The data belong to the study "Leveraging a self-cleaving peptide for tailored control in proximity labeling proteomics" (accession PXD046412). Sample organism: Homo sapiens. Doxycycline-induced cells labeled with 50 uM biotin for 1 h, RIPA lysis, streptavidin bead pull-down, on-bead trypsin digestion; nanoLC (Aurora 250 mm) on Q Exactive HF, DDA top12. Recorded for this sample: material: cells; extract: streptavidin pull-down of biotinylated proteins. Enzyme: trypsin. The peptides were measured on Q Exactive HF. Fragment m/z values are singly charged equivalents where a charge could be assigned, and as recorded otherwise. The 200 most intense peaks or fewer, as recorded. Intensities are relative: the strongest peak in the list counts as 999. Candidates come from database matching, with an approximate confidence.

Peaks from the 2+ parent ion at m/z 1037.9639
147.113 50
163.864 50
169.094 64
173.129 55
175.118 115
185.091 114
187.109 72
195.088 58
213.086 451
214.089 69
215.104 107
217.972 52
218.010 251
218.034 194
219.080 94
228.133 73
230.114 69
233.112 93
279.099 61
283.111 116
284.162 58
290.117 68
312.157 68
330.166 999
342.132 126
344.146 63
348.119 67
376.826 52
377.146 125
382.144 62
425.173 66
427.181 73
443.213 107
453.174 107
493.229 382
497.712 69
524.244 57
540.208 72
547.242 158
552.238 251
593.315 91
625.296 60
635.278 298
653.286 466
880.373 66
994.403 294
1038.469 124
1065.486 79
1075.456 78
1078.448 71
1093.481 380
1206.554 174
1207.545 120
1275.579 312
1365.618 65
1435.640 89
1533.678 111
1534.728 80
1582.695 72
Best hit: HGEEVTPEDVLSAAM(+15.99)YPDV
Estimated confidence: confident, 99%
Runners-up: nothing close
Modifications: oxidation on M15; Monoisotopic mass: 2073.9201 Da; Bond coverage: 11 of 18; From protein: Pyruvate carboxylase, mitochondrial (PC, P11498); Taxon: Homo sapiens; Specificity: one end was not made by the enzyme
Peaks accounted for:
* 185.091 = PD-CO internal
* 195.088 = b2
* 213.086 = PD internal
* 214.089 = PD internal iso1
* 215.104 = y2-H2O
* 219.080 = AM(+15.99) internal
* 230.114 = SAA internal
* 233.112 = y2
* 290.117 = AAM(+15.99) internal
* 312.157 = y3-H2O
* 330.166 = y3
* 342.132 = PED internal
* 344.146 = EDV internal
* 377.146 = SAAM(+15.99) internal
* 382.144 = AM(+15.99)Y internal
* 453.174 = b4
* 493.229 = y4
* 497.712 = b9++
* 524.244 = a5
* 547.242 = b10++
* 552.238 = b5
* 625.296 = a6
* 635.278 = b6-H2O
* 653.286 = b6
* 994.403 = b9
* 1065.486 = a10
* 1075.456 = b10-H2O
* 1093.481 = b10
* 1206.554 = b11
* 1275.579 = b12-H2O
* 1435.640 = b14
* 1582.695 = b15